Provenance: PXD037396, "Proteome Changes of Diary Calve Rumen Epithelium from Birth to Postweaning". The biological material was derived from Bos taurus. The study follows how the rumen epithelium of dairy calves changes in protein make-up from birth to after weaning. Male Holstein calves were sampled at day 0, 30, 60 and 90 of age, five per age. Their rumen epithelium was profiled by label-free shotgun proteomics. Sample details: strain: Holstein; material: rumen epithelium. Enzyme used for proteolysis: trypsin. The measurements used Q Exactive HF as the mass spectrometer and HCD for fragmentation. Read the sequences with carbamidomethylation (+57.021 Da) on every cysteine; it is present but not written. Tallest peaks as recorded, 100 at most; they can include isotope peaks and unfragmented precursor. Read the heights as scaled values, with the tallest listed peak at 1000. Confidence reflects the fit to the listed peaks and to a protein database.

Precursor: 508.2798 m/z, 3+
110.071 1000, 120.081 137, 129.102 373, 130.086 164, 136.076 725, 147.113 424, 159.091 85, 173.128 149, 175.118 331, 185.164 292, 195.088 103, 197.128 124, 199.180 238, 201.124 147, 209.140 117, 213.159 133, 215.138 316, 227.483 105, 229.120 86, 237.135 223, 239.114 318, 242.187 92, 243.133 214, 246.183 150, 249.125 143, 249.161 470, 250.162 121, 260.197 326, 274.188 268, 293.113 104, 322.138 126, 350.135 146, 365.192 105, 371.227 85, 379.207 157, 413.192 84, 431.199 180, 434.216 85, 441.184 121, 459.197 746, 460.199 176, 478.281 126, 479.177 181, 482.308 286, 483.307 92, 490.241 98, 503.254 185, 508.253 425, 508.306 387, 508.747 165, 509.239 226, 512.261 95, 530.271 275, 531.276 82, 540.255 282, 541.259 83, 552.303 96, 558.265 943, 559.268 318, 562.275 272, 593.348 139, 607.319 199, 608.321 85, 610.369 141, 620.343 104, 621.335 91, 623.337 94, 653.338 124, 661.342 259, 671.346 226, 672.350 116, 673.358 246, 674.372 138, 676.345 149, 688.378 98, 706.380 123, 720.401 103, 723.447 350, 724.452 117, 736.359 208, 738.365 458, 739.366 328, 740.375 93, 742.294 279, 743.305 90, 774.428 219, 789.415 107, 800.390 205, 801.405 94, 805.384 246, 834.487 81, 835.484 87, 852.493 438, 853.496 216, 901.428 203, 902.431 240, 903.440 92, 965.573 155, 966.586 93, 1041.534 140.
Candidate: HTGYVIELQHVVK (confidence 90%)
Modified residues: none | Elemental formula: C70H111N19O19 | Theoretical neutral mass: 1521.8304 Da | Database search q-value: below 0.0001 | Organism: Bos taurus | Order taken from the database: H1-T2, G3-Y4
Peaks accounted for:
147.113: y1
246.183: y2
173.128: y3++
482.308: y4
610.369: y5
723.447: y6
852.493: y7
965.573: y8
239.114: b2
459.197: b4
558.265: b5
671.346: b6
800.390: b7
1041.534: b9
129.102: y1-H2O
130.086: y1-NH3
593.348: y5-NH3
834.487: y7-H2O
441.184: b4-H2O
540.255: b5-H2O
653.338: b6-H2O
512.261: b9-H2O++
530.271: a5
322.138: int TGY
365.192: int QHV
379.207: int LQH
508.253: int ELQH
110.071: H immonium
136.076: Y immonium
460.199: b4 iso1
531.276: a5 iso1
541.259: b5-H2O iso1
559.268: b5 iso1
672.350: b6 iso1
724.452: y6 iso1
835.484: y7-H2O iso1
853.496: y7 iso1
Looks chimeric with: LYDAYELK/2 at m/z 507.76, with y2 260.197, y4 552.303, y5 623.337, y6 738.365, y7 901.428